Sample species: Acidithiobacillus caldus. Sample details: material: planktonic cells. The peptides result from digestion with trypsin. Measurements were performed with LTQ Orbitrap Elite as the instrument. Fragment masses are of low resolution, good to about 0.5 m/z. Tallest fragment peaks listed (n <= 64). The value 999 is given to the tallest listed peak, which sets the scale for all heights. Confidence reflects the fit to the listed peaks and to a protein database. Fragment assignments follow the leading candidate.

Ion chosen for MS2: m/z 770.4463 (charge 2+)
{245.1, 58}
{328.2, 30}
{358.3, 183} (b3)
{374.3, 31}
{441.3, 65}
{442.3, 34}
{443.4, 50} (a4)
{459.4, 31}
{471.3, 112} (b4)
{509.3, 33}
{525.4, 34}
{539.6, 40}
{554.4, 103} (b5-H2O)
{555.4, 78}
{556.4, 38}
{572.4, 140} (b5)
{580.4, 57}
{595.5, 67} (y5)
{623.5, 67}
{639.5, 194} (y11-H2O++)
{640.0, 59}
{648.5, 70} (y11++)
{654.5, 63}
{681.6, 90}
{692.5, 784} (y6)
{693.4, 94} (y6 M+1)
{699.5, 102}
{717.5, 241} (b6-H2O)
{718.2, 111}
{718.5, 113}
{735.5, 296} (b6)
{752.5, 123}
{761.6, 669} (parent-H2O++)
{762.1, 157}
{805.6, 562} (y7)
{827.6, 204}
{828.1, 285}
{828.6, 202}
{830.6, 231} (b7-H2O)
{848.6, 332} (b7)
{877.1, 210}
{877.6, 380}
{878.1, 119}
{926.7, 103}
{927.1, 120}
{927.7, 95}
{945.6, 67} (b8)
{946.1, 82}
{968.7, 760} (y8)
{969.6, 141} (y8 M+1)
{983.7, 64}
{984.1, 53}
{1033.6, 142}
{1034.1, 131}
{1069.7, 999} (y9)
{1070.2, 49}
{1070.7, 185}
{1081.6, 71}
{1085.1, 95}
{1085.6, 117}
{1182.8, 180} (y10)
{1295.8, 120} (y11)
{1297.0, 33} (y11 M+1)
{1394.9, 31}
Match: LMLLTYLPTYALK
Certainty: 99%
Modified residues: none
Calculated mass: 1538.8782 Da
Precursor mass error: -0.1 ppm
Matched intensity: 61%
Protein match: DUF302 domain-containing protein (BAE27_09560, A0A1E7YLN0)
Residues: 133-145
Taxon: Acidithiobacillus caldus